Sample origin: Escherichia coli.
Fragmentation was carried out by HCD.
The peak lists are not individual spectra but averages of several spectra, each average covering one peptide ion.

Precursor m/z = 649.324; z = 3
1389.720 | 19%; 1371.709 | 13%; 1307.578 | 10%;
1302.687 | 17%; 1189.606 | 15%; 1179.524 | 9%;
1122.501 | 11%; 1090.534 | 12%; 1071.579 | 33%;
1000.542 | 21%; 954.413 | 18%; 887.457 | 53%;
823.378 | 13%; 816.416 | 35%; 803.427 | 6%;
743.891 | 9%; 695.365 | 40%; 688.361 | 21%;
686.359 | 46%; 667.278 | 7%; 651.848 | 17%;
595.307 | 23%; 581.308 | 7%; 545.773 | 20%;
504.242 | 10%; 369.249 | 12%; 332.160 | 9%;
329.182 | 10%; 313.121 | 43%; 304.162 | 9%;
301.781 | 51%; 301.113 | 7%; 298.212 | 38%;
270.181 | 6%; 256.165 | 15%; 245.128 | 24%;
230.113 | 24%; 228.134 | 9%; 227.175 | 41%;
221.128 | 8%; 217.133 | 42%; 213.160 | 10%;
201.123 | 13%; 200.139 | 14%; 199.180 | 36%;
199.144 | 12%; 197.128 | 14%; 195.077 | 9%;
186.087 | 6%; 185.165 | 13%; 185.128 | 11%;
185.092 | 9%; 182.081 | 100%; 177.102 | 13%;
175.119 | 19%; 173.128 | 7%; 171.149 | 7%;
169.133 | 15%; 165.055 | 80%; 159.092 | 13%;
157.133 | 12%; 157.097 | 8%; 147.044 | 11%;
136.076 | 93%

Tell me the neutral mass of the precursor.
The expression (m/z − 1.00728) × 3 evaluates to 1944.950 Da.

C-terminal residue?
Tyrosine (Y)

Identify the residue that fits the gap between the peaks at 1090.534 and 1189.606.
Peak-to-peak difference 99.072; matches valine (V), residue mass 99.068.

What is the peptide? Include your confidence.
GSEQAGHRPAVVLSPFMY
Match confidence: 99%

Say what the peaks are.
  182.081 y1
  313.121 y2
  667.278 b7
  823.378 b8
  1090.534 b11
  545.773 b11++
  1189.606 b12
  595.307 b12++
  1302.687 b13
  651.848 b13++
  1389.720 b14
  695.365 b14++
  743.891 b15++
  1371.709 b14-H2O
  686.359 b14-H2O++
  270.181 int(AVV)
  332.160 int(SPF)
  136.076 imm. Y

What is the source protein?
Endoribonuclease toxin MazF (mazF, P0AE70), residues 22 to 39.